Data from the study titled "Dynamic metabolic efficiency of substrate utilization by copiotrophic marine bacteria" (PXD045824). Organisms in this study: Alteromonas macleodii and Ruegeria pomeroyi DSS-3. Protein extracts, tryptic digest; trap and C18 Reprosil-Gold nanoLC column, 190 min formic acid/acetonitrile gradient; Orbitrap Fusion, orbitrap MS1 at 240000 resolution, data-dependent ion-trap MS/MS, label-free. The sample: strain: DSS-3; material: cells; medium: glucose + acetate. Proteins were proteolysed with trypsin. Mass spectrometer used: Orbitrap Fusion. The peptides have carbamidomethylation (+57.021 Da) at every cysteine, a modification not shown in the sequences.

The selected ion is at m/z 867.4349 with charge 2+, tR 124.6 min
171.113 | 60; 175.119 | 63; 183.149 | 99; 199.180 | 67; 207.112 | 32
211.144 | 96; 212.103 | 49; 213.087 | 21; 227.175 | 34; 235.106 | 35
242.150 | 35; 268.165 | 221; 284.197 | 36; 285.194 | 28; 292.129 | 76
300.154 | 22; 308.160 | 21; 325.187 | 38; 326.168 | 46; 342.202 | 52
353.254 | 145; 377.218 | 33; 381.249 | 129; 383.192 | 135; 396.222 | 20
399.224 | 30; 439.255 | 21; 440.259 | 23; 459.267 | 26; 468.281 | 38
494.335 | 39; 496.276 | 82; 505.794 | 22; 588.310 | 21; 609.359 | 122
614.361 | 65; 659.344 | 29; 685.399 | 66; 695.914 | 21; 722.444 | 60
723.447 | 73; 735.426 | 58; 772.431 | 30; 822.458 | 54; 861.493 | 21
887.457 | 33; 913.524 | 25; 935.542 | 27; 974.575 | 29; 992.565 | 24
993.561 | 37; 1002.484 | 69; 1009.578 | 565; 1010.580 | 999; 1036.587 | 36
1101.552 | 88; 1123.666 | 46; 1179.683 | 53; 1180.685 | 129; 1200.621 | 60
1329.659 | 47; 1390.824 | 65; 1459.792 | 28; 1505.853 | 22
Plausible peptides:
1) YAGLEVVDDLAEAVNR [fairly high, 90%]
Molecular formula: C75H120N20O27 | Backbone bonds with an ion: 12 of 15 | Protein: Ornithine cyclodeaminase/mu-crystallin family protein (SPO3821, Q5LLV0) | Stretches of unproven order: Y1-A2, A13-N15
Peak labels: y10 at 1101.552 | b3 at 292.129 | y9 at 1002.484 | y1 at 175.119 | y11 at 1200.621 | y12 at 1329.659 | b2 at 235.106 | y8 at 887.457 | a2 at 207.112 | y7 at 772.431 | y6 at 659.344 | y4 at 459.267 | y5 at 588.310
Likely interfering peptide: LIDPLGIPNIAPLSAAR, charge 2, m/z 866.01; its peaks: b2 at 227.175 | b3 at 342.202 | b4 at 439.255 | b6 at 609.359 | y6 at 614.361 | y7 at 685.399 | b7 at 722.444 | y10 at 1009.578 | y12 at 1179.683